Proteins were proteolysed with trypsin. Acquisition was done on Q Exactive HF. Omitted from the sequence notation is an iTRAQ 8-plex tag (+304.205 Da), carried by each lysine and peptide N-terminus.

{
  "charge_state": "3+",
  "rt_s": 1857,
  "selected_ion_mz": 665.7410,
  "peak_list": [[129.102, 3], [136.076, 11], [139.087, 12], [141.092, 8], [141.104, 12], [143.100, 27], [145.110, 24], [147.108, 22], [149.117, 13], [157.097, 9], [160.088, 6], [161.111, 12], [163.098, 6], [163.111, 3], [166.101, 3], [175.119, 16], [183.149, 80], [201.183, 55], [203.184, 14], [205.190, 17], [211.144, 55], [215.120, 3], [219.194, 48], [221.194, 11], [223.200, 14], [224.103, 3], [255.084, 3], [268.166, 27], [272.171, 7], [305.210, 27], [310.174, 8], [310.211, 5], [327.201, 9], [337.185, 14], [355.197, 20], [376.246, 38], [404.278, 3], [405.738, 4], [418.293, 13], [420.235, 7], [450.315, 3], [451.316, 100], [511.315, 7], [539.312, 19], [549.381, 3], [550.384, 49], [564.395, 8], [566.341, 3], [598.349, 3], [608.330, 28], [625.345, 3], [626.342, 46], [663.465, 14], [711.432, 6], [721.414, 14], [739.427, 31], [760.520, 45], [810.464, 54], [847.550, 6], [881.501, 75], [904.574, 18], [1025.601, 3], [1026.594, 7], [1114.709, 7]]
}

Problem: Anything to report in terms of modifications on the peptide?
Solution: No.

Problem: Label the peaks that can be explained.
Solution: 451.316 y1 +K | 550.384 y2 +V | 663.465 y3 +L | 760.520 y4 +P | 847.550 y5 +S | 904.574 y6 +G | 1114.709 y8 +PL | 376.246 b1 +A | 539.312 b2 +Y | 626.342 b3 +S | 739.427 b4 +I | 810.464 b5 +A | 881.501 b6 +A | 608.330 b3-H2O | 721.414 b4-H2O | 511.315 a2 | 598.349 a3 | 711.432 a4 | 183.149 int PL-CO | 211.144 int PL | 268.166 int PLG | 310.211 int PLV | 355.197 int PLGS | 136.076 Imm-Y | 305.210 intact tag

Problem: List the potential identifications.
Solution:
* AYSIAAPLGSPLVK (prob. 0.99)